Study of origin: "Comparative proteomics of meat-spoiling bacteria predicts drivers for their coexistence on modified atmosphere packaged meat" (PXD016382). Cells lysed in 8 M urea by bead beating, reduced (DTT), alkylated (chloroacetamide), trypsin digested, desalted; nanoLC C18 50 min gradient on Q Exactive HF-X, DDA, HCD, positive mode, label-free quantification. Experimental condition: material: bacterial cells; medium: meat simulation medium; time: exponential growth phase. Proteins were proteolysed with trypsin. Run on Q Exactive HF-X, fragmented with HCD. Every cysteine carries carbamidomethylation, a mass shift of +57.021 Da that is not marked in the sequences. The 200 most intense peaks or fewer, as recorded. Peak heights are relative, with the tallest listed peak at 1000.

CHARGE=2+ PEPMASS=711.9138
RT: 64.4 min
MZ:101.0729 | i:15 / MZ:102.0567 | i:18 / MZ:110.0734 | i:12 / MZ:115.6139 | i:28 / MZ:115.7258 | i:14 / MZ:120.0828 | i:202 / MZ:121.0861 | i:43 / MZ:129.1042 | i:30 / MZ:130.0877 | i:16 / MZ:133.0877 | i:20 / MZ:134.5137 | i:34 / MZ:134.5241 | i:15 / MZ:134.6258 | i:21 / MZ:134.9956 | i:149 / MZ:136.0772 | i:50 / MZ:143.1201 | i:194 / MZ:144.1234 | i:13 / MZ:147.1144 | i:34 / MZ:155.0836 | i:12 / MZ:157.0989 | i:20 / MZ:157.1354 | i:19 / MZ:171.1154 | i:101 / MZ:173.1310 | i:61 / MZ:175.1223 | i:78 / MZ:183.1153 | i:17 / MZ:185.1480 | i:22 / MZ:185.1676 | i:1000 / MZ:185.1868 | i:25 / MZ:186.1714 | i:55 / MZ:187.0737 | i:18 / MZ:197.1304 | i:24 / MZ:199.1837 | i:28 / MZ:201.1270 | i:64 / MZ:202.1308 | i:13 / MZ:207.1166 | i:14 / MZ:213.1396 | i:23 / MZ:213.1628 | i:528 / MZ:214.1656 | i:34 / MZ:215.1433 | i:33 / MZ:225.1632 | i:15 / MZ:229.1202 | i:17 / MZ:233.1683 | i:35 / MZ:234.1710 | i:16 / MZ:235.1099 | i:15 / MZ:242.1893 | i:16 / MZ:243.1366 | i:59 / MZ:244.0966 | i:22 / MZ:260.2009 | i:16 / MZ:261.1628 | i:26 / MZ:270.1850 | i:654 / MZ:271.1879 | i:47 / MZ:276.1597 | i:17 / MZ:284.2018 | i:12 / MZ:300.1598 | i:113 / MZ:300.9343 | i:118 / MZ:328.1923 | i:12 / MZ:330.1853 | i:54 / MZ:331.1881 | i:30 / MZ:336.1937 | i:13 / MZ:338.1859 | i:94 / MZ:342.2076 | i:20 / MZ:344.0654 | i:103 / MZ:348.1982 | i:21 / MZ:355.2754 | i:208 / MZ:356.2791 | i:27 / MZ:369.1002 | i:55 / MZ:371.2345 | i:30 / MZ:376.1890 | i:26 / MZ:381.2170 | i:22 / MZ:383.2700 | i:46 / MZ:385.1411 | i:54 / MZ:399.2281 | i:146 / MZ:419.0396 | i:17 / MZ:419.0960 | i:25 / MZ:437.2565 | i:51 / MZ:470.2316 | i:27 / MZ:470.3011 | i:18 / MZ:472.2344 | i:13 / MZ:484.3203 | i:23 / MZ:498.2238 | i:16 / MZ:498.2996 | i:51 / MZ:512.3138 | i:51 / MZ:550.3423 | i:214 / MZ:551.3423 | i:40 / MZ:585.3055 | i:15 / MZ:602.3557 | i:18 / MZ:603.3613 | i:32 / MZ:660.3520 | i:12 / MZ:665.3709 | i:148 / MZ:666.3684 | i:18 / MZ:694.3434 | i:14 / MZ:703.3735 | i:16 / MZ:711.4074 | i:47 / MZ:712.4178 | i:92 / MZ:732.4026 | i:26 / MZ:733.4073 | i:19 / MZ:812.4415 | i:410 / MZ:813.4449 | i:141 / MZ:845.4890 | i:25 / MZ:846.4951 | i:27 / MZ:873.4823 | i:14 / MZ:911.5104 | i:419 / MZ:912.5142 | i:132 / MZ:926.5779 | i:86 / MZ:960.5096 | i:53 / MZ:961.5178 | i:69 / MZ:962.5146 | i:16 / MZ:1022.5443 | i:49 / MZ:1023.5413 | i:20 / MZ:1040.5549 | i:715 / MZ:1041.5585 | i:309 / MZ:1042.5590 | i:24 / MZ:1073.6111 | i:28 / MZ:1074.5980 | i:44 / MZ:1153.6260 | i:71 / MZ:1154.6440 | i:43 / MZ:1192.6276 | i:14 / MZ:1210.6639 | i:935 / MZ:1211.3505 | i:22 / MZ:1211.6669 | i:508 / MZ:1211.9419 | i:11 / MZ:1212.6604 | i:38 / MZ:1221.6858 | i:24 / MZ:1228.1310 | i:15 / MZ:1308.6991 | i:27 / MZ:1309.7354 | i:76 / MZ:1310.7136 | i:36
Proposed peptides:
1. IVGIEVFDLVYR (confidence 99%)
PTMs: none
Chemical formula: C68H107N15O18
Theoretical neutral mass: 1421.7919 Da
Backbone bonds with an ion: 11 of 11
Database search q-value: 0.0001
Protein match: DUF2283 domain-containing protein (BTBSAS_180045, A0A1D2KW57)
Species: Brochothrix thermosphacta
Neutral mass: 1421.813 Da
Fragment assignments: E immonium = 102.0567 | F immonium = 120.0828 | F immonium M+1 = 121.0861 | int(VG-CO) = 129.1042 | Y immonium = 136.0772 | int(GI-CO) = 143.1201 | int(GI-CO) M+1 = 144.1234 | int(VG) = 157.0989 | int(GI) = 171.1154 | y1 = 175.1223 | a2 = 185.1676 | a2 M+1 = 186.1714 | int(EV-CO) = 201.1270 | int(EV-CO) M+1 = 202.1308 | b2 = 213.1628 | b2 M+1 = 214.1656 | int(IE-CO) = 215.1433 | int(EV) = 229.1202 | a3 = 242.1893 | int(IE) = 243.1366 | b3 = 270.1850 | b3 M+1 = 271.1879 | int(GIE) = 300.1598 | int(DLV) = 328.1923 | y2 = 338.1859 | int(IEV) = 342.2076 | a4 = 355.2754 | a4 M+1 = 356.2791 | int(EVF) = 376.1890 | b4 = 383.2700 | int(VGIE) = 399.2281 | y3 = 437.2565 | a5 = 484.3203 | b5 = 512.3138 | y4 = 550.3423 | y4 M+1 = 551.3423 | y5 = 665.3709 | y5 M+1 = 666.3684 | y6 = 812.4415 | y6 M+1 = 813.4449 | a8 = 845.4890 | a8 M+1 = 846.4951 | b8 = 873.4823 | y7 = 911.5104 | y7 M+1 = 912.5142 | y8-H2O = 1022.5443 | y8-H2O M+1 = 1023.5413 | y8 = 1040.5549 | y8 M+1 = 1041.5585 | y8 M+2 = 1042.5590 | y10 = 1210.6639 | y10 M+1 = 1211.6669 | y10 M+2 = 1212.6604 | y11 = 1309.7354